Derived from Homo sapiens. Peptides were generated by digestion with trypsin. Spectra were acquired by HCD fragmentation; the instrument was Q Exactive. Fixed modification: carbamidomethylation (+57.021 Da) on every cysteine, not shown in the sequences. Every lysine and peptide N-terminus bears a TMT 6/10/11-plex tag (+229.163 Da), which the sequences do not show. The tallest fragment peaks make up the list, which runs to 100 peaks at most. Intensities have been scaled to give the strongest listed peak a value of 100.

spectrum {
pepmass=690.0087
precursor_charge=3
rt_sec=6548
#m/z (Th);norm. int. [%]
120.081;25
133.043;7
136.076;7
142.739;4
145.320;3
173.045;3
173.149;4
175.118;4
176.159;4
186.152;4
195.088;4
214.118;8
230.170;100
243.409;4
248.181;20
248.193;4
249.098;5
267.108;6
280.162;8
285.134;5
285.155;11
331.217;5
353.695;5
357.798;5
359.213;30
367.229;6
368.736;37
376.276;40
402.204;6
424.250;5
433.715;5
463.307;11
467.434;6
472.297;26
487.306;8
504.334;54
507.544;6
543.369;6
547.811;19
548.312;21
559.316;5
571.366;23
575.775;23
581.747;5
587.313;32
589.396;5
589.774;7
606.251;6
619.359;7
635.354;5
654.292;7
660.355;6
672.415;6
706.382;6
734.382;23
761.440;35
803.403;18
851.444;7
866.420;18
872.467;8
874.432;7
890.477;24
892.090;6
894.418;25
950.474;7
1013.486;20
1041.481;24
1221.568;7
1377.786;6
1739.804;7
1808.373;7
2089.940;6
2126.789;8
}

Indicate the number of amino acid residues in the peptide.
13 residues.

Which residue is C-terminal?
It is lysine (K).

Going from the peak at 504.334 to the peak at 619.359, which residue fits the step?
The distance between the peaks is 115.025, which fits the residue mass of aspartate (D), 115.027.

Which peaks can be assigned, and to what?
Imm-F 120.08 | Imm-C(cam) 133.04 | Imm-Y 136.08 | tag ion 230.17 | b3-H2O 2+ 285.16 | b1 367.23 | y1 376.28 | b2 424.25 | y2-NH3 487.31 | y2 504.33 | a3 559.32 | b3 587.31 | b7 2+ 589.77 | y3 619.36 | b8 2+ 654.29 | a4 706.38 | b4 734.38 | y5 761.44 | a5 866.42 | y6-H2O 872.47 | y6 890.48 | b5 894.42 | a6 1013.49 | b6 1041.48

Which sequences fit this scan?
HGYFCFHEAADQK
Posterior probability: 0.99

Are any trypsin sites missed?
Zero missed sites.

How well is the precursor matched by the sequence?
Theoretical m/z 690.0086; mass error +0.2 ppm.